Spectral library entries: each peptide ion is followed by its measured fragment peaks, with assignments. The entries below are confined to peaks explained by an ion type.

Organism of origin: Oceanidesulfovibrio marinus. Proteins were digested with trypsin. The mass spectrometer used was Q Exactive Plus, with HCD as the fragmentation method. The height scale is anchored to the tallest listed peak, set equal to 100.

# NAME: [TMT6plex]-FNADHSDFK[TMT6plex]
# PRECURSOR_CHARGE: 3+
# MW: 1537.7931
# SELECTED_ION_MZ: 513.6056
110.07 100 = immonium H
120.08 6 = immonium F
225.10 7 = int(HS)
230.17 21 = cleaved tag
376.27 27 = y1
407.70 23 = b5++
422.73 8 = y5-H2O++
431.73 8 = y5++
451.22 7 = b6++
491.28 6 = b2
499.73 7 = b7-H2O++
507.60 20 = prec-H2O+++
507.94 23 = prec-H2O+++ isotope
508.73 14 = b7++
523.34 35 = y2
562.32 6 = b3
638.37 26 = y3
677.35 68 = b4
725.40 31 = y4
//
Confidence in the match: 0.99

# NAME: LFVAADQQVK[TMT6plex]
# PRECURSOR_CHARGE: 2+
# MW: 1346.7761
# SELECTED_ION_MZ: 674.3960
120.08 19 = immonium F
143.12 3 = int(VA-CO)
171.11 13 = int(VA)
219.15 5 = int(FV-CO)
230.17 18 = cleaved tag
233.16 51 = a2
242.15 7 = int(VAA)
244.09 6 = int(DQ)
247.14 6 = int(FV)
258.11 4 = int(AAD)
261.16 100 = b2
318.18 10 = int(FVA)
357.18 7 = int(VAAD)
360.23 33 = b3
376.27 76 = y1
386.17 3 = int(AADQ)
389.22 5 = int(FVAA)
431.26 9 = b4
475.34 49 = y2
586.37 6 = y3-NH3
603.40 31 = y3
714.43 14 = y4-NH3
731.46 24 = y4
829.46 4 = y5-NH3
846.49 34 = y5
917.52 33 = y6
988.56 30 = y7
1087.63 8 = y8
//
Confidence in the match: 0.99

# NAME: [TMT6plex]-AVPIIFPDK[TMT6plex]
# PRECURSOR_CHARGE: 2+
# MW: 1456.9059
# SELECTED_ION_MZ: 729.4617
120.08 16 = immonium F
183.15 5 = int(PI-CO)
211.14 6 = int(PI)
230.17 34 = cleaved tag
273.21 8 = a1
301.21 52 = b1
324.23 5 = int(PII)
372.28 24 = a2
376.27 54 = y1
400.27 100 = b2
588.35 37 = y3
610.41 11 = b4
723.50 11 = b5
735.42 20 = y4
848.51 9 = y5
870.56 8 = b6
1058.64 42 = y7
1082.64 6 = b8
//
Confidence in the match: 0.99